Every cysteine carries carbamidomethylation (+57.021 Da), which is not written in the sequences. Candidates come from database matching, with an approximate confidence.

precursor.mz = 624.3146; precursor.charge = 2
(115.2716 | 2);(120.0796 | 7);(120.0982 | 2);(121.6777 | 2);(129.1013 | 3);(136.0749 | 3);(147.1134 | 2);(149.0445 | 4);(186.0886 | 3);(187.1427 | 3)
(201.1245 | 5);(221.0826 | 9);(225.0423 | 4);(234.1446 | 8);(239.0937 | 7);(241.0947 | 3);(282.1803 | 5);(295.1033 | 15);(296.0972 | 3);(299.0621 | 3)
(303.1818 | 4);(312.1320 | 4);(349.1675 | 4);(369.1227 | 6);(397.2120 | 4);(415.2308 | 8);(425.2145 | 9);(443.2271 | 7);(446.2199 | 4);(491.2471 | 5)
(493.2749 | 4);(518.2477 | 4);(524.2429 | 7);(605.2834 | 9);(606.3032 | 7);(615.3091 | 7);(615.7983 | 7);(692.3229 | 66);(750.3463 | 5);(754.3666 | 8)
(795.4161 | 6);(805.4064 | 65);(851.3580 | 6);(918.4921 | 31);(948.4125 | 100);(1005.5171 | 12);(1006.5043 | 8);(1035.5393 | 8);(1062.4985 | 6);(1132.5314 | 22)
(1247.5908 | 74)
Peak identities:
y1	147.1134
y2	234.1446
y3	349.1675
y5	491.2471
y6	605.2834
y7	692.3229
y8	805.4064
y9	918.4921
y10	1005.5171
b3	186.0886
b6	443.2271
y1-H2O	129.1013
b5-H2O	312.1320
b6-H2O	425.2145
a6	415.2308
parent-H2O²⁺	615.3091
parent-NH3²⁺	615.7983
Potential peptides:
- AGGGSLLSNAADSK - almost certain, 99%
Mods: none | Chemical formula: C50H86N16O21 | Calculated mass: 1246.6153 Da | Mass error: -0.6 ppm | Matched intensity: 41% | Backbone bonds with an ion: 10 of 13 | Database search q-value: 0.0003 | Measured neutral mass: 1246.615 Da | Residues the ladder does not order: A1-G3

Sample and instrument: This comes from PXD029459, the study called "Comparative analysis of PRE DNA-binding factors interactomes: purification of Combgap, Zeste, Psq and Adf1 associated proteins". Material from Drosophila melanogaster was analysed. S2 nuclear extract immunoprecipitated with antibody-coupled protein A Sepharose, SDS elution, TCA precipitation, SDC reduction/alkylation, trypsin digestion, SDB-RPS StageTip cleanup; nanoLC C18 reverse phase, Orbitrap Fusion Lumos, DDA with HCD. Sample details: strain: S2 cells; material: nuclear extract; extract: immunoprecipitation eluate. Proteins were proteolysed with trypsin. Tandem mass spectra were obtained on Orbitrap Fusion Lumos.